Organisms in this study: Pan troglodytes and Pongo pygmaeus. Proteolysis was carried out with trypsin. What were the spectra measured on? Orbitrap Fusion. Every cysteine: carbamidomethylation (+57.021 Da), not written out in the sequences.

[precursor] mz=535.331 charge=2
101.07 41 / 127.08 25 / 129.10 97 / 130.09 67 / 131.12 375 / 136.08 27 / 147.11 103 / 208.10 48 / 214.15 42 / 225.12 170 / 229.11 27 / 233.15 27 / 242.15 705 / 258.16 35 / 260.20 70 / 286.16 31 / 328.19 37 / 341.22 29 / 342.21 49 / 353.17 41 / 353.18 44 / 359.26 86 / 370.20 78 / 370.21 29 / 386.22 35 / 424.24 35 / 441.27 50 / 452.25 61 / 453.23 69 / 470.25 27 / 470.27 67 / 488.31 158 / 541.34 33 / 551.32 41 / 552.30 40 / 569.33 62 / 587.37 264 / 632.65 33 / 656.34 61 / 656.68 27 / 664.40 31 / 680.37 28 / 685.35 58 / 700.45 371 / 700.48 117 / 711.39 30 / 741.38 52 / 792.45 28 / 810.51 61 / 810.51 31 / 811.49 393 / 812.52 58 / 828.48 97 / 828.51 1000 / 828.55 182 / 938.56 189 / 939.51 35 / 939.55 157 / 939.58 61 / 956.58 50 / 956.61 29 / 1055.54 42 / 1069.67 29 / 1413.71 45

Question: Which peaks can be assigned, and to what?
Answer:
mz,ion
147.11,y1
260.20,y2
359.26,y3
488.31,y4
587.37,y5
700.45,y6
828.51,y7
956.58,y8
242.15,b2
370.20,b3
711.39,b6
129.10,y1-18
130.09,y1-17
810.51,y7-18
811.49,y7-17
938.56,y8-18
939.55,y8-17
225.12,b2-17
353.18,b3-17
792.45,b7-18
214.15,a2
342.21,a3
328.19,VEV internal
341.22,QLV internal
441.27,LVEV internal

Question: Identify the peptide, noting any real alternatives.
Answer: LQQLVEVLK - 99%